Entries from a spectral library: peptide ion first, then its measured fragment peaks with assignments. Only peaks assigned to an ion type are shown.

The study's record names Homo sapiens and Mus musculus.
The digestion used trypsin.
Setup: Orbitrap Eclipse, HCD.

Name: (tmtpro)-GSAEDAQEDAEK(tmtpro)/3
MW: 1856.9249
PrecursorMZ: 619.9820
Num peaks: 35
159.076 7 int. SA
187.071 6 int. DA
200.103 6 int. AQ
201.087 5 int. AE
227.066 9 int. ED-H2O
240.098 3 int. QE-H2O
245.077 9 int. ED
258.108 4 int. QE
281.679 3 y2-H2O^2
298.103 4 int. AED-H2O
305.214 9 intact tag
316.114 4 int. AED
355.125 4 int. QED-H2O
362.236 8 b1
373.136 2 int. QED
421.273 2 a2
431.257 5 b2-H2O
449.268 20 b2
451.320 49 y1
492.311 6 a3
502.295 6 b3-H2O
520.305 46 b3
562.352 8 y2-H2O
580.363 28 y2
649.348 37 b4
651.400 18 y3
746.364 6 b5-H2O
764.375 100 b5
766.427 16 y4
807.417 5 a6
817.401 2 b6-H2O
835.412 27 b6
877.458 3 y5-H2O
895.469 8 y5
963.471 5 b7
Confidence: firm, 99%

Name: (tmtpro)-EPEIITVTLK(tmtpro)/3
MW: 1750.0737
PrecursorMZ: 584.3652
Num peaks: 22
173.128 12 int. TV-CO
187.144 7 int. IT-CO
197.128 9 int. IT-H2O
201.123 6 int. TV
215.139 7 int. IT
227.103 3 int. PE
305.214 25 intact tag
340.187 5 int. PEI
406.262 4 a1
434.257 43 b1
451.320 79 y1
564.404 31 y2
632.357 7 a3
660.352 100 b3
665.451 34 y3
745.441 11 a4
764.519 6 y4
773.436 73 b4
865.566 6 y5
886.520 13 b5
969.557 13 b6-H2O
987.566 4 b6
Confidence: firm, 99%

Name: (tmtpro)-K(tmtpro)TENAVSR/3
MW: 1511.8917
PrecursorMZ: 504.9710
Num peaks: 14
158.092 29 y1-NH3
175.119 100 y1
245.125 22 y2-NH3
262.151 32 y2
305.215 33 intact tag
369.262 18 b1^2
432.257 19 y4
484.308 27 b3^2
529.274 23 y5-NH3
541.329 75 b4^2
546.300 66 y5
576.848 53 b5^2
675.342 19 y6
776.390 43 y7
Confidence: firm, 99%

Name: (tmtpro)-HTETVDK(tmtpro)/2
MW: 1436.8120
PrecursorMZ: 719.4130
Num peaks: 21
305.215 80 intact tag
316.150 9 int. TVD
414.278 80 a1
442.273 100 b1
451.320 81 y1
525.311 12 b2-H2O
543.321 31 b2
566.347 46 y2
665.415 21 y3
672.368 54 b3
745.415 10 a4
755.402 20 b4-H2O
766.463 34 y4
773.411 36 b4
844.483 13 a5
854.466 14 b5-H2O
872.480 23 b5
895.503 28 y5
969.494 10 b6-H2O
987.506 53 b6
996.553 43 y6
Confidence: firm, 99%

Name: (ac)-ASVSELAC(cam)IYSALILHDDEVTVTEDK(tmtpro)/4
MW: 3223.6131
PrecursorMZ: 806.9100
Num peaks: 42
136.075 11 Y immonium
159.113 16 int. SV-CO
173.128 17 int. VT-CO
183.076 18 b2-H2O
183.113 7 int. VT-H2O
187.108 9 int. SV
189.087 9 int. SE-CO
199.071 8 int. SE-H2O
201.087 25 b2
201.123 14 int. VT
203.102 17 int. TE-CO
217.082 25 int. SE
231.097 9 int. TE
232.075 21 int. AC(cam)
246.127 24 int. C(cam)I-CO
251.150 9 int. LH
256.129 21 int. SVS-H2O
272.160 23 a3
274.122 11 int. C(cam)I
274.140 10 int. SVS
282.145 52 b3-H2O
300.155 44 b3
305.214 19 intact tag
312.155 7 int. SEL-H2O
330.166 24 int. SEL
345.159 19 int. LAC(cam)
369.177 44 b4-H2O
387.187 12 b4
401.203 11 int. SELA
451.320 89 y1
497.163 13 int. HDDE
498.219 40 b5-H2O
516.230 13 b5
566.347 100 y2
629.314 12 b6
677.379 10 y3-H2O
695.389 50 y3
700.350 8 b7
796.437 70 y4
895.505 13 y5
996.553 14 y6
1256.615 8 b23-H2O^2
Confidence: firm, 99%